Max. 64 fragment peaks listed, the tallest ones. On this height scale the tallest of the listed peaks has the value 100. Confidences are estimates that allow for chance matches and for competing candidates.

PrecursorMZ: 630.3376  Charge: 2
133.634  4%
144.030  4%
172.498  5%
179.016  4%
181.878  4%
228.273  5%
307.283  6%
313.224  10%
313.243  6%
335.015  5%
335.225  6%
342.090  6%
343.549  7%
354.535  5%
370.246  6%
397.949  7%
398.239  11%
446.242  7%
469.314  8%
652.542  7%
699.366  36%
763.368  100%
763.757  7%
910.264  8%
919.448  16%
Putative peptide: VGIAGVPGDTVM[Oxidation]K
Estimated probability: 0.90
Mods: oxidation on M12
Molecular formula: C54H94N14O18S
Theoretical neutral mass: 1258.6591 Da
Share of listed intensity explained: 58%
Precursor neutral mass: 1258.661 Da
Fragment matches: 763.368 y7; 919.448 y9; 398.239 b5; 699.366 y7-64; 370.246 a5

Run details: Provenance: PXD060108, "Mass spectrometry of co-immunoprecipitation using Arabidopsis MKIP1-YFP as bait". Organism: Arabidopsis thaliana. Enzymatic digestion was performed using trypsin. Run on Q Exactive. The software merged each recognised isotope cluster into one peak at charge 1.